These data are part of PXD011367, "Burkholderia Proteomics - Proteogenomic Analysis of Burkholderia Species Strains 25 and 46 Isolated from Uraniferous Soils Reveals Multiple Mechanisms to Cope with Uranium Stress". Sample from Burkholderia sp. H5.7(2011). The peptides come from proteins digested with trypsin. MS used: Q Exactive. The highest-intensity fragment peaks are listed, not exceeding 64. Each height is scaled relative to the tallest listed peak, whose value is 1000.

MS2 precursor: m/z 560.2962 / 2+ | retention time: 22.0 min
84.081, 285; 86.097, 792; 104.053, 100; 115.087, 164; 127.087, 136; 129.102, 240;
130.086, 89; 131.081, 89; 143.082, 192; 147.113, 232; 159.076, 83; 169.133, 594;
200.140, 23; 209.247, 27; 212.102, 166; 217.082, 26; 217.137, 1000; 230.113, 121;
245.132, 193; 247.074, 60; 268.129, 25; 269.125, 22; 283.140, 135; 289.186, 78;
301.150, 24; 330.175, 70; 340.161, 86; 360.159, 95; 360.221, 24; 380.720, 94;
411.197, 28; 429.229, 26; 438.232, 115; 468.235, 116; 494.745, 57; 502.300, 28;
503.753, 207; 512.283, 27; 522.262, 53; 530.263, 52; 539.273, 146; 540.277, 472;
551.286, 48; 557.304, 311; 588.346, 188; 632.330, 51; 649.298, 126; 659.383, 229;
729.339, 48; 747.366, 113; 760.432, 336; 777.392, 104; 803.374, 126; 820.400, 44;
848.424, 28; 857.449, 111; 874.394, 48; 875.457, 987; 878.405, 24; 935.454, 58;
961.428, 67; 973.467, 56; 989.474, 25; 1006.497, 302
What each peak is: 84.081 imm(K-NH3) | 86.097 imm(L/I) | 104.053 imm(M) | 129.102 y1-H2O | 130.086 y1-NH3 | 147.113 y1 | 212.102 TAG-H2O internal | 217.082 DT internal | 217.137 a2 | 230.113 TAG internal | 245.132 b2 | 247.074 MD internal | 360.159 b3 | 380.720 y7²⁺ | 429.229 y8-H2O²⁺ | 438.232 y8²⁺ | 494.745 y9-H2O²⁺ | 503.753 y9²⁺ | 551.286 precursor-H2O²⁺ | 588.346 y5 | 659.383 y6 | 760.432 y7 | 857.449 y8-H2O | 875.457 y8 | 989.474 y9-NH3 | 1006.497 y9
Putative IDs:
* IMDTAGRVEK (very strong, 99%)
Mods: none
Calculated mass: 1118.5754 Da
Share of listed intensity explained: 61%
Bond coverage: 6 of 9
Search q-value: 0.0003
Neutral mass: 1118.578 Da